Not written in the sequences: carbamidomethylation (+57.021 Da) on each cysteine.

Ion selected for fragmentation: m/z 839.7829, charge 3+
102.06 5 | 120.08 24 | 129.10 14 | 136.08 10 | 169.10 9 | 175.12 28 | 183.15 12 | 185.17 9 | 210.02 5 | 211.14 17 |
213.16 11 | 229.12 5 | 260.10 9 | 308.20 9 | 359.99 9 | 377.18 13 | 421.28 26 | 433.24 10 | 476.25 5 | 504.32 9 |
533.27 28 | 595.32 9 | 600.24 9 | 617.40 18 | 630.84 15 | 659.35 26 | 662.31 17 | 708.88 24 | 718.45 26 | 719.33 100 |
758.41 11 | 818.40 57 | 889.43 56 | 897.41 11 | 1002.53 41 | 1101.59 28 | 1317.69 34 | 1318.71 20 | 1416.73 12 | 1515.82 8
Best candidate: LPPLPVTPGMEGAGVVIAVGEGVSDR
Confidence in the match: secure
Other candidates: n/a
Modified residues: none; Formula: C111H185N29O35S; Monoisotopic mass: 2516.3309 Da; Error: -1.6 ppm; Matched intensity: 70%; Backbone bonds with an ion: 16 of 25; Protein: Synaptic vesicle membrane protein VAT-1 homolog (VAT1, Q99536); Protein positions: 103-128; Protein's organism: Homo sapiens; Precursor neutral mass: 2516.327 Da; Order taken from the database: L1-P2, P5-V6, P8-G14, S24-D25
Peak annotations:
ion	m/z
y1	175.12
y3	377.18
y4	476.25
y5	533.27
y6	662.31
y7	719.33
y8	818.40
y9	889.43
y10	1002.53
y11	1101.59
b2	211.14
b3	308.20
b4	421.28
b6	617.40
b7	718.45
b14	1317.69
b16	1515.82
a2	183.15
int. VI-CO	185.17
int. VI	213.16
int. PPLPV	504.32
imm. E	102.06

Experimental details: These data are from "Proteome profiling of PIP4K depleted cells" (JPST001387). Organism(s): Homo sapiens. Conditions of this sample: strain: U2OS; material: cells. The digestion used trypsin. The mass spectrometer used for acquisition was Q Exactive.